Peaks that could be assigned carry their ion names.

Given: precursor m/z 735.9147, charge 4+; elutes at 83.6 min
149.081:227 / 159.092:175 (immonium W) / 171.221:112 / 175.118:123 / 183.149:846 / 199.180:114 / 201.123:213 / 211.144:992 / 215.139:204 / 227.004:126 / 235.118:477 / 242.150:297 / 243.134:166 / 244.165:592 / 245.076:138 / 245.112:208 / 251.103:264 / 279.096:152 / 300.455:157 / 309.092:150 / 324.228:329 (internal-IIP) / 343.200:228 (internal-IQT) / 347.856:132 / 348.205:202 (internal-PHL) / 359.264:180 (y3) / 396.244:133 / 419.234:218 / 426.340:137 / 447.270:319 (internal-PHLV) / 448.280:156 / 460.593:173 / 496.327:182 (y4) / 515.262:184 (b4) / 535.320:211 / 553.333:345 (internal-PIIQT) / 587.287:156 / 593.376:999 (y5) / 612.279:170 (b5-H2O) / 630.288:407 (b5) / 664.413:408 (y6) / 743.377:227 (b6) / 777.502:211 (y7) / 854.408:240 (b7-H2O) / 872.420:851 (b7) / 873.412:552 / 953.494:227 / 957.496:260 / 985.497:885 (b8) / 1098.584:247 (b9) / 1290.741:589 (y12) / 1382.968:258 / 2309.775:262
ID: KEWADLEIIPIIQTPTSDLLAPHLVK
P(correct): 90%
Modifications: none; Mass error: -2.5 ppm; Intensity explained: 47%; Backbone bonds with an ion: 12 of 25; Source protein: leucine--tRNA ligase (MMYC01_202298, A0A175W8V1); Organism: Madurella mycetomatis; Observed mass: 2939.630 Da; Residues the ladder does not order: K1-A4, P10-T14, P15-L19, L24-K26

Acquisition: Derived from Madurella mycetomatis. The sample: strain: MM55; material: mycelia; treatment: iron limitation; time: 7 days; medium: iron-deplete yeast nitrogen base with glucose and glutamine, pH 6.5; extract: SDS lysate, FASP tryptic digest. The proteins had been digested by trypsin. The mass spectrometer used was Q Exactive, with HCD as the fragmentation method.